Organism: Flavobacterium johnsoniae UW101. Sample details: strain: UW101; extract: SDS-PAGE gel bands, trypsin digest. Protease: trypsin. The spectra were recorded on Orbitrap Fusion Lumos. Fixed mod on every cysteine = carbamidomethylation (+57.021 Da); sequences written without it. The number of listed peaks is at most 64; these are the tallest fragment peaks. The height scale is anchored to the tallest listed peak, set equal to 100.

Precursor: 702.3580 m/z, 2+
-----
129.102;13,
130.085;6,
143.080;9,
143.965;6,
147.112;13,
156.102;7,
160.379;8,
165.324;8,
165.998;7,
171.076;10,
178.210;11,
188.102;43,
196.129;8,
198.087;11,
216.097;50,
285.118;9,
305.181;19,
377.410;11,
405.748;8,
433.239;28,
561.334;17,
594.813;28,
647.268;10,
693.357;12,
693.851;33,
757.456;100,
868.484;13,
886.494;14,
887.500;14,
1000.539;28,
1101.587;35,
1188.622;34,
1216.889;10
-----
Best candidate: NTSTNEPVKGASAK (confidence 0.99)
Calculated mass: 1402.7052 Da
Precursor mass error: -2.7 ppm
Bond coverage: 9 of 13
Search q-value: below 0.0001
From protein: TonB-dependent receptor, plug (Fjoh_3092, A5FFB9)
Protein positions: 29-42
Neutral mass: 1402.701 Da
Order not shown by the fragments: N1-T2, P7-V8, G10-A11, S12-A13
Peak annotations: 129.102 is y1-H2O | 130.085 is y1-NH3 | 147.112 is y1 | 188.102 is a2 | 198.087 is b2-H2O | 216.097 is b2 | 285.118 is b3-H2O | 305.181 is y3 | 433.239 is y5 | 561.334 is y6 | 594.813 is y12++ | 693.357 is prec-H2O++ | 693.851 is prec-NH3++ | 757.456 is y8 | 868.484 is y9-H2O | 886.494 is y9 | 887.500 is y9 iso1 | 1000.539 is y10 | 1101.587 is y11 | 1188.622 is y12